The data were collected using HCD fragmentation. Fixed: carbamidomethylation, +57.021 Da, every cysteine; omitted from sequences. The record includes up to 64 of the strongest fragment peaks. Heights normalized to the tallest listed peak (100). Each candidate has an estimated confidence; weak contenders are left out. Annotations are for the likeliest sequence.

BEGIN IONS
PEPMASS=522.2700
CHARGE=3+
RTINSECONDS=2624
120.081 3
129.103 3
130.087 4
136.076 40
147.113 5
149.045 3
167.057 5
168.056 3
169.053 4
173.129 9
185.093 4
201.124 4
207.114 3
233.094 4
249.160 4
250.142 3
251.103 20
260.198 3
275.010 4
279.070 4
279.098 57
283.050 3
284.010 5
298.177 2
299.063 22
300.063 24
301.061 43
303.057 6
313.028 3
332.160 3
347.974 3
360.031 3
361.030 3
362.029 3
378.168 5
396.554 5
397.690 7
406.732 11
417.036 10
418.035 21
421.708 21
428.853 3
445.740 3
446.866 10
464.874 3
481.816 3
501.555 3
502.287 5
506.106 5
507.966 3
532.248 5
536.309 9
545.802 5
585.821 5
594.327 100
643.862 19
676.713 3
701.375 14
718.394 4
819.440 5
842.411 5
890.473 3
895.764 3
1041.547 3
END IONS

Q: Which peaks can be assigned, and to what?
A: y1 = 147.11, y2 = 260.20, y6 = 718.39, y7 = 819.44, y8 = 890.47, y8^2 = 445.74, y9^2 = 502.29, y10^2 = 545.80, y11^2 = 594.33, y11^3 = 396.55, y12^2 = 643.86, y13^2 = 701.38, b2 = 279.10, b3 = 378.17, y1-18 = 129.10, y1-17 = 130.09, a2 = 251.10, int SL-28 = 173.13, int PS = 185.09, int SL = 201.12, int PSL = 298.18, imm Y = 136.08

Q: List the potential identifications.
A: YDVPSLATHSAYLK
Est. probability: 90%
Alternative assignments: none